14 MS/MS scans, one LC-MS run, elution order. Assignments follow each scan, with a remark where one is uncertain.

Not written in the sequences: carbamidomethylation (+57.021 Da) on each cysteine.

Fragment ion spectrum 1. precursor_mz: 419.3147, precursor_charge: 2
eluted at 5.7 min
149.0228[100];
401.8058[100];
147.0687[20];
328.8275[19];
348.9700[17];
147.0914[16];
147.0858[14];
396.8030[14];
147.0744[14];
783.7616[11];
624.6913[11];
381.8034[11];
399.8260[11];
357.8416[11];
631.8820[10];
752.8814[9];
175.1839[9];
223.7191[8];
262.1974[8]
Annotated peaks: none
Best candidate: unidentified

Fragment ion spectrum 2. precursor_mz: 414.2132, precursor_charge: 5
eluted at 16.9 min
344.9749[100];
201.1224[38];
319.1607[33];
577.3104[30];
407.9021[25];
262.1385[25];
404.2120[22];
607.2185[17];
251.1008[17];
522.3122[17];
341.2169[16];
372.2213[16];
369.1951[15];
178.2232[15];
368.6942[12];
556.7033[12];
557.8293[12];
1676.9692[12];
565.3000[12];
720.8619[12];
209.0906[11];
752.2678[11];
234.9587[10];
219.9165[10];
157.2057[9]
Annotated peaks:
mz,ion
319.1607,b(7)^2+
577.3104,y(5)
404.2120,b(9)^2+
368.6942,b(8)^2+
Best candidate: GRTGGHAVAVPEDDKGLMTR - possible

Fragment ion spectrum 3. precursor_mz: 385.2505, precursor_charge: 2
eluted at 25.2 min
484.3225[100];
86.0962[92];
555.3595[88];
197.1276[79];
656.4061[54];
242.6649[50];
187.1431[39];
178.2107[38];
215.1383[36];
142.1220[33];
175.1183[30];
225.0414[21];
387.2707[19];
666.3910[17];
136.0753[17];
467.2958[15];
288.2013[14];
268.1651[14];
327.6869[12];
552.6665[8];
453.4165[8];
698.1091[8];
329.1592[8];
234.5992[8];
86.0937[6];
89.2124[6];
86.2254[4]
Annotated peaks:
mz,ion
484.3225,y(4)
86.0962,Imm-L/I
555.3595,y(5)
197.1276,b(2)-H2O
656.4061,y(6)
242.6649,y(4)^2+
187.1431,a(2)
215.1383,b(2)
175.1183,y(1)
387.2707,y(3)
467.2958,y(4)-NH3
288.2013,y(2)
268.1651,b(3)-H2O
Best candidate: LTAPVIR - probable
Organism: Mycolicibacterium smegmatis

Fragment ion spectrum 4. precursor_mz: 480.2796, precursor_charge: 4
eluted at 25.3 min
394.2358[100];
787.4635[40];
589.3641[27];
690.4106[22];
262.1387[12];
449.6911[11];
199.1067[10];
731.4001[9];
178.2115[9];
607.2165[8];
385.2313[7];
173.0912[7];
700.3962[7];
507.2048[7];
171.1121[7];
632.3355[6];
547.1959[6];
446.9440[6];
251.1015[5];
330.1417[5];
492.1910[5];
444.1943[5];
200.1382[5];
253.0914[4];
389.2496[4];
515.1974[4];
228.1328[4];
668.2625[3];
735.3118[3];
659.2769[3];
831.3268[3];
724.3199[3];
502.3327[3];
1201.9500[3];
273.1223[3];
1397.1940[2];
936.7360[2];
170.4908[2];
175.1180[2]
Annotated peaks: none
Best candidate: not identified

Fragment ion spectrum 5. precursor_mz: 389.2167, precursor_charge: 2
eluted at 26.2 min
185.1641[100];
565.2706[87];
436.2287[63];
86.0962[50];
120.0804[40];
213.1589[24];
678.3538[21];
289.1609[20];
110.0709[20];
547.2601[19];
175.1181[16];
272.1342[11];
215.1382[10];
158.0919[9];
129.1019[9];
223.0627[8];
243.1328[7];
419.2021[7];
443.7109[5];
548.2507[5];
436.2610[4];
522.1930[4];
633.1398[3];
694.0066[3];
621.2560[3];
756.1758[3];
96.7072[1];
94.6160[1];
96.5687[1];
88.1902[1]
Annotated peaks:
mz,ion
185.1641,a(2)
565.2706,y(5)
436.2287,y(4)
86.0962,Imm-L/I
120.0804,Imm-F
213.1589,b(2)
678.3538,y(6)
289.1609,y(3)
547.2601,y(5)-H2O
175.1181,y(1)
272.1342,y(3)-NH3
215.1382,int LE-CO
158.0919,y(1)-NH3
243.1328,int LE
419.2021,y(4)-NH3
Best candidate: VLEFGGR - probable
Organism: Mycolicibacterium smegmatis

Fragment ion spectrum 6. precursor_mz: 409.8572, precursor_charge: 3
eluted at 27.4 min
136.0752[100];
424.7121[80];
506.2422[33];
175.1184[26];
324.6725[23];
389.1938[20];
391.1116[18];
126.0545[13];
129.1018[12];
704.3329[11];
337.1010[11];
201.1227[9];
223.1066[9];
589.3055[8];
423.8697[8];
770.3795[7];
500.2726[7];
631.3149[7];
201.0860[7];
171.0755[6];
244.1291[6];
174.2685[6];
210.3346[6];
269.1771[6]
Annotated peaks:
mz,ion
136.0752,Imm-Y
424.7121,y(6)^2+
506.2422,y(7)^2+
175.1184,y(1)
324.6725,y(4)^2+
389.1938,y(5)^2+
500.2726,y(3)-NH3
631.3149,y(4)-NH3
201.0860,int AE
Best candidate: ESYAEMWRR - confident
Organism: Mycolicibacterium smegmatis

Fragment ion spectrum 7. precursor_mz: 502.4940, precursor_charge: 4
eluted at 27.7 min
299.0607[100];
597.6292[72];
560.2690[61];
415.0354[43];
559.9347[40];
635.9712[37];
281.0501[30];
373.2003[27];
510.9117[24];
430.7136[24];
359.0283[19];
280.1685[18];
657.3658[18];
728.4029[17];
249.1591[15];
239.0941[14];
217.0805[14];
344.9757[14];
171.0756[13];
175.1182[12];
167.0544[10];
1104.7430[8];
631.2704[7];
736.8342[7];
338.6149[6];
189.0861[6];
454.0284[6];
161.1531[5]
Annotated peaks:
mz,ion
597.6292,y(15)^3+
560.2690,y(14)^3+ isotope
559.9347,y(14)^3+
635.9712,y(16)^3+
373.2003,y(6)^2+
510.9117,y(13)^3+
430.7136,y(7)^2+
280.1685,y(4)^2+
728.4029,b(6)-H2O
217.0805,b(2)
175.1182,y(1)
631.2704,y(11)^2+
189.0861,a(2)
Best candidate: TDLFLRNDGDDADRVER - confident
Organism: Mycolicibacterium smegmatis

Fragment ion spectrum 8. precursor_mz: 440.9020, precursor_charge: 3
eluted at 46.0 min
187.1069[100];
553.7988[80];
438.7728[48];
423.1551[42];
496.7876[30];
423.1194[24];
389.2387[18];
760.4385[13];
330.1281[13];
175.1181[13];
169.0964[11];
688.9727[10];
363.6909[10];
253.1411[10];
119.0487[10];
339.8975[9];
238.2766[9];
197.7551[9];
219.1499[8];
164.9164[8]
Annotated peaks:
mz,ion
187.1069,a(2)
553.7988,y(9)^2+
438.7728,y(7)^2+
389.2387,y(6)^2+
760.4385,y(6)-NH3
330.1281,b(3)
175.1181,y(1)
Best candidate: DVDDVVAYLRR - probable

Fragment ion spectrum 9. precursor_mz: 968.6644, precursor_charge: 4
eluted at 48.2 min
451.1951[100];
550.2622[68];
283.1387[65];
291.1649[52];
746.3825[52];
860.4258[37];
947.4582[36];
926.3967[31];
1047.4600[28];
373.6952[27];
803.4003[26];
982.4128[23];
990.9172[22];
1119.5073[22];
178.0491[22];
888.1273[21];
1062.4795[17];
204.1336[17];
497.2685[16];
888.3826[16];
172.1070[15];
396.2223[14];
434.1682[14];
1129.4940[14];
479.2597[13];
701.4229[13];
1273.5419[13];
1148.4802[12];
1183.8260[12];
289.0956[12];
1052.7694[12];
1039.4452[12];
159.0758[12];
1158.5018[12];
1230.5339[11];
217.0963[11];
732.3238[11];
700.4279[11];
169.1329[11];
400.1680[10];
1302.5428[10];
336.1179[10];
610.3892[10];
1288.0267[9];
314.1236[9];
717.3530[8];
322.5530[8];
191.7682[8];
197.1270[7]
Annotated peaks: none
Best candidate: no reliable match

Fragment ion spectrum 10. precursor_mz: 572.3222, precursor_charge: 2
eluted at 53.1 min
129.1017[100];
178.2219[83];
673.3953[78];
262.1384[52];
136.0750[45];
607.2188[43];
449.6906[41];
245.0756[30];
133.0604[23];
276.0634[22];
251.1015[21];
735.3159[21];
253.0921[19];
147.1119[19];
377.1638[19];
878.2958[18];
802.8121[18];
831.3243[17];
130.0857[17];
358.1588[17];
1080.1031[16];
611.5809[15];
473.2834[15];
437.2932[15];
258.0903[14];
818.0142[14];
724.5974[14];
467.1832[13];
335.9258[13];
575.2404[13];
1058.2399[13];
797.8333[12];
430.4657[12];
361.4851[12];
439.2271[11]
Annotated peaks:
mz,ion
673.3953,y(6)
245.0756,b(2)
358.1588,b(3)
473.2834,y(4)
Best candidate: EDLISLANLR - possible

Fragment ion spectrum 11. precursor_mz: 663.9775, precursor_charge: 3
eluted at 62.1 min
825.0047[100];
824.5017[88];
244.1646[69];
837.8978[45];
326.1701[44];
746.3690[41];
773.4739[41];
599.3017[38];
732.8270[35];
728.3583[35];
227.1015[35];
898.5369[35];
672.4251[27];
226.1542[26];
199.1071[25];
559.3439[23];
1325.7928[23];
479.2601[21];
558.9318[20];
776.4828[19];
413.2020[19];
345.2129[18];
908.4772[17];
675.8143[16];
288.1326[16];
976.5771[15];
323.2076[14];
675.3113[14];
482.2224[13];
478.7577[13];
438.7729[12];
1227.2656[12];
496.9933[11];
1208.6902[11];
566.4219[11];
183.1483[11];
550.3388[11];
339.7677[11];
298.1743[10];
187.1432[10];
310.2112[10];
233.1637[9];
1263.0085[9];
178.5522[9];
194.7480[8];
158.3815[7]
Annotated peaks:
mz,ion
837.8978,y(13)^2+
732.8270,y(11)^2+
558.9318,y(13)^3+
675.8143,y(10)^2+ isotope
288.1326,a(2)
675.3113,y(10)^2+
478.7577,y(7)^2+
Best candidate: EWPIDYDDFRPFYAR - likely

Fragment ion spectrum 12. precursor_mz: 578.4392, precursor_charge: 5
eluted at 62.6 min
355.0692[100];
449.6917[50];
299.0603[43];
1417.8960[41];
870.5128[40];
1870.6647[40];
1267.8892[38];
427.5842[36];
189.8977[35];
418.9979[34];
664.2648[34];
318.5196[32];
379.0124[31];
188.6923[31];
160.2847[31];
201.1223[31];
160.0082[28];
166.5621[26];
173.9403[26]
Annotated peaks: none
Best candidate: unassigned

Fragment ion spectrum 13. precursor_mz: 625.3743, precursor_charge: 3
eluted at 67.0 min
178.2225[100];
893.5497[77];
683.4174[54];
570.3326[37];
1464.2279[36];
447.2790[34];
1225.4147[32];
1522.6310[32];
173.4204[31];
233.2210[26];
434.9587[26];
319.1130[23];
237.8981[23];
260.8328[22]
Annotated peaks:
mz,ion
893.5497,y(8)
683.4174,y(6)
570.3326,y(5)
447.2790,y(8)^2+
Best candidate: SISQIIEPLPLIVQAPR - possible

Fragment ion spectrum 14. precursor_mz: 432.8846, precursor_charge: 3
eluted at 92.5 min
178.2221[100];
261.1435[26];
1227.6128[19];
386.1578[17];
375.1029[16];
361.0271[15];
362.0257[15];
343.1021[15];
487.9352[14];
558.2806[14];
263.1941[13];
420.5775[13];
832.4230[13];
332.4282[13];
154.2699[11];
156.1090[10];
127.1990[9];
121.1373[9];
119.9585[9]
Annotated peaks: none
Best candidate: no confident match

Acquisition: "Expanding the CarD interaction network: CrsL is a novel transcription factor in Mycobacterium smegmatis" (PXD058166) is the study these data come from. Sample origin: Mycolicibacterium smegmatis. Conditions of this sample: material: cells; genotype: wild type (untagged); time: stationary phase (24 h); medium: Middlebrook 7H9 with 0.2% glycerol and 0.05% Tween 80; extract: anti-FLAG immunoprecipitation eluate. The peptides come from proteins digested with trypsin. Fragment spectra were generated by HCD and measured on Orbitrap Fusion Lumos.